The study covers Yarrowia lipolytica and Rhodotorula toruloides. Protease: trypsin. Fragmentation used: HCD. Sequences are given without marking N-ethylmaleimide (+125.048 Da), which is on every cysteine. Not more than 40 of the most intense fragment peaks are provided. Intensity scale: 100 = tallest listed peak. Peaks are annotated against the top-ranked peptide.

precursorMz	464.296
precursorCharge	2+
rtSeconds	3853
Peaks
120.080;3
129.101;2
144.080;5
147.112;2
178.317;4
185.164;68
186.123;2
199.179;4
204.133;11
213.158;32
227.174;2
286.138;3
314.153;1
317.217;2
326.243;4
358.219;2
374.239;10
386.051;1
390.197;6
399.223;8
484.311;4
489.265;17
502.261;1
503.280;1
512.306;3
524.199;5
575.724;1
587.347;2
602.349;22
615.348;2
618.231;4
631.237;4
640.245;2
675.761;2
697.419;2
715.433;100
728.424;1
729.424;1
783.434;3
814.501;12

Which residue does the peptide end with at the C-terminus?
K, that is, lysine.

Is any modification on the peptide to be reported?
Affirmative: deamidation on N5.

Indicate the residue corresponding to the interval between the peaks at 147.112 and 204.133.
The distance between the peaks is 57.021, which fits the residue mass of glycine (G), 57.021.

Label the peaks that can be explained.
[(147.112, "y1"), (204.133, "y2"), (317.217, "y3"), (374.239, "y4"), (489.265, "y5"), (602.349, "y6"), (715.433, "y7"), (358.219, "y7++"), (814.501, "y8"), (213.158, "b2"), (326.243, "b3"), (129.101, "y1-H2O"), (186.123, "y2-H2O"), (185.164, "a2"), (199.179, "int. LI-CO"), (227.174, "int. LI"), (286.138, "int. IN[Deamidated]G"), (399.223, "int. LIN[Deamidated]G")]

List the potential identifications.
LVLIN[Deamidated]GIGK
Match confidence: very high

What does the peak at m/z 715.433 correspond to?
m/z 715.433 is due to y7, that is, the last 7 residues (LINGIGK), charge 1+.

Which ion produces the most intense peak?
Ion y7 is the peak at m/z 715.433: the last 7 residues (LINGIGK), charge 1+.

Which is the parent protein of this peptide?
Glyoxal oxidase (Rt10032_c07g3146, A0A511KFH3, Rhodotorula toruloides), residues 349 to 357; it is shared, with other genes numbering 2.

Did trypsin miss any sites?
No missed cleavages.